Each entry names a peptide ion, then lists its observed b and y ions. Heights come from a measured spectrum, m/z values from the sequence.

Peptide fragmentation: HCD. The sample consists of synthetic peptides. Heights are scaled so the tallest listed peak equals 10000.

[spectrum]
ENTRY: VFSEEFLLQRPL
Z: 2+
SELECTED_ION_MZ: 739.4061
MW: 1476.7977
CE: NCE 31
Product m/z | RA | assignment
--- | --- | ---
132.102 | 300 | y1+
229.155 | 5498 | y2+
247.144 | 5400 | b2+
334.176 | 1600 | b3+
385.256 | 5200 | y3+
463.219 | 500 | b4+
513.314 | 5898 | y4+
592.261 | 900 | b5+
616.338 | 300 | y10++
625.332 | 200 | b10++
626.398 | 8999 | y5+
739.482 | 7002 | y6+
852.414 | 400 | b7+
886.551 | 6602 | y7+
965.498 | 200 | b8+
1015.594 | 4299 | y8+
1093.556 | 100 | b9+
1144.636 | 2100 | y9+
1231.668 | 10000 | y10+
1249.658 | 1600 | b10+
1378.737 | 700 | y11+

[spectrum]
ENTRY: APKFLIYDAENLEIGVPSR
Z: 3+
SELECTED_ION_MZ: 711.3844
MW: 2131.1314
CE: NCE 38
Product m/z | RA | assignment
--- | --- | ---
169.097 | 400 | b2+
175.119 | 2100 | y1+
180.106 | 200 | y3++
262.151 | 400 | y2+
279.176 | 300 | b5++
297.192 | 700 | b3+
359.204 | 6299 | y3+
417.250 | 300 | b7++
444.261 | 1000 | b4+
458.272 | 1300 | y4+
474.763 | 400 | b8++
515.294 | 10000 | y5+
557.345 | 2000 | b5+
574.803 | 100 | b10++
628.378 | 7998 | y6+
631.824 | 200 | b11++
670.429 | 2400 | b6+
757.420 | 6201 | y7+
833.492 | 700 | b7+
870.504 | 1400 | y8+
948.519 | 900 | b8+
984.547 | 1200 | y9+
1019.556 | 700 | b9+
1113.590 | 400 | y10+
1148.599 | 500 | b10+
1184.627 | 200 | y11+
1262.642 | 500 | b11+
1375.726 | 100 | b12+
1504.768 | 200 | b13+

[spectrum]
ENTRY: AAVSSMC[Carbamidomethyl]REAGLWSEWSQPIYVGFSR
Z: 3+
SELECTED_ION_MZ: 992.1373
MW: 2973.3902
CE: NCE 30
Product m/z | RA | assignment
--- | --- | ---
143.081 | 400 | b2+
175.119 | 600 | y1+
242.150 | 400 | b3+
262.151 | 400 | y2+
329.182 | 100 | b4+
409.219 | 100 | y3+
466.241 | 2400 | y4+
469.758 | 500 | y8++
560.747 | 100 | b11++
565.309 | 1300 | y5+
617.289 | 300 | b12++
710.329 | 500 | b13++
728.373 | 2300 | y6+
753.845 | 200 | b14++
841.457 | 600 | y7+
863.386 | 100 | b8+
911.406 | 100 | b16++
938.509 | 10000 | y8+
1063.466 | 1000 | b10+
1066.568 | 1600 | y9+
1120.487 | 700 | b11+
1153.600 | 2800 | y10+
1233.571 | 2300 | b12+
1339.679 | 1000 | y11+
1419.651 | 800 | b13+
1468.722 | 300 | y12+
1506.683 | 100 | b14+
1555.754 | 400 | y13+
1635.725 | 500 | b15+

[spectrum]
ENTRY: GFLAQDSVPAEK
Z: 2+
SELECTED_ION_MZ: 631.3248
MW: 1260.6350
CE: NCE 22
Product m/z | RA | assignment
--- | --- | ---
147.113 | 600 | y1+
205.097 | 2800 | b2+
276.155 | 300 | y2+
318.181 | 6299 | b3+
347.193 | 400 | y3+
389.218 | 3000 | b4+
437.219 | 1100 | y8++
444.245 | 10000 | y4+
472.738 | 1000 | y9++
517.277 | 900 | b5+
529.280 | 3899 | y10++
543.314 | 700 | y5+
602.814 | 200 | y11++
630.346 | 1500 | y6+
632.304 | 500 | b6+
719.336 | 200 | b7+
745.373 | 3301 | y7+
818.404 | 1500 | b8+
873.431 | 3701 | y8+
944.468 | 3999 | y9+
1057.552 | 700 | y10+
1115.537 | 200 | b11+

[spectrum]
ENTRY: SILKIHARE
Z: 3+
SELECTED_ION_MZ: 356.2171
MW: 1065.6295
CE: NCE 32
Product m/z | RA | assignment
--- | --- | ---
201.123 | 1000 | b2+
256.632 | 2900 | y4++
304.162 | 500 | y2+
313.174 | 1600 | y5++
375.199 | 3601 | y3+
377.222 | 4800 | y6++
433.764 | 4299 | y7++
490.306 | 200 | y8++
512.258 | 9199 | y4+
625.342 | 10000 | y5+
753.437 | 1500 | y6+
866.521 | 100 | y7+

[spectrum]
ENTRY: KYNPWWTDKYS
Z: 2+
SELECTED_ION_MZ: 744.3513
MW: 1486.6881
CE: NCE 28
Product m/z | RA | assignment
--- | --- | ---
269.113 | 4231 | y2+
292.166 | 3462 | b2+
345.174 | 2308 | b5++
397.208 | 2308 | y3+
406.208 | 7308 | b3+
512.235 | 1154 | y4+
610.298 | 769 | b9++
613.283 | 2692 | y5+
689.341 | 3077 | b5+
691.830 | 10000 | b10++
799.362 | 2692 | y6+
875.420 | 4615 | b6+
976.468 | 2692 | b7+
985.441 | 1154 | y7+
1082.494 | 5769 | y8+
1091.495 | 6923 | b8+
1196.537 | 2692 | y9+
1219.589 | 3846 | b9+
1359.600 | 1154 | y10+

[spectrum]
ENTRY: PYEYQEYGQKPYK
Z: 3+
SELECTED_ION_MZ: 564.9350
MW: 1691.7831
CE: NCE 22
Product m/z | RA | assignment
--- | --- | ---
147.113 | 1200 | y1+
261.123 | 2500 | b2+
310.176 | 300 | y2+
360.706 | 600 | y6++
390.166 | 1500 | b3+
407.229 | 1300 | y3+
442.237 | 4600 | y7++
506.759 | 500 | y8++
535.324 | 500 | y4+
553.229 | 1000 | b4+
570.788 | 600 | y9++
652.320 | 2800 | y10++
663.382 | 200 | y5+
681.288 | 1100 | b5+
716.841 | 10000 | y11++
720.404 | 3201 | y6+
773.846 | 600 | b12++
798.372 | 8398 | y12++
810.330 | 3301 | b6+
883.467 | 1801 | y7+
973.394 | 300 | b7+
1012.510 | 700 | y8+
1158.474 | 300 | b9+

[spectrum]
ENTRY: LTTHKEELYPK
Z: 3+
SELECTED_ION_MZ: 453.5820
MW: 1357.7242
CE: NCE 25
Product m/z | RA | assignment
--- | --- | ---
147.113 | 800 | y1+
215.139 | 3000 | b2+
244.166 | 5200 | y2+
355.695 | 400 | b6++
407.229 | 1000 | y3+
420.217 | 500 | b7++
453.750 | 1000 | y7++
476.759 | 400 | b8++
520.313 | 500 | y4+
522.280 | 3601 | y8++
558.290 | 700 | b9++
572.803 | 9399 | y9++
581.341 | 100 | b5+
606.817 | 300 | b10++
623.327 | 10000 | y10++
649.356 | 300 | y5+
778.398 | 500 | y6+
839.426 | 200 | b7+
906.493 | 800 | y7+
1115.573 | 100 | b9+

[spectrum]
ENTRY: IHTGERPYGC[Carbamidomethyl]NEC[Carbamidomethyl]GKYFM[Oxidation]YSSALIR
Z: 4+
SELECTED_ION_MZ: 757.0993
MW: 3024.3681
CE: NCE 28
Product m/z | RA | assignment
--- | --- | ---
175.119 | 1290 | y1+
251.150 | 8228 | b2+
352.198 | 1129 | b3+
472.324 | 484 | y4+
478.747 | 323 | y8++
559.356 | 968 | y5+
633.813 | 323 | y10++
643.291 | 323 | b11++
646.388 | 1936 | y6+
694.363 | 161 | b6+
726.371 | 484 | y12++
806.387 | 645 | y13++
809.452 | 2258 | y7+
816.338 | 484 | b14++
880.386 | 484 | b15++
892.066 | 2419 | y22+++
925.749 | 10000 | y23+++
956.487 | 1290 | y8+
971.435 | 484 | y24+++
1035.451 | 323 | b17++
1103.555 | 1290 | y9+
1166.513 | 323 | y19++
1266.619 | 968 | y10+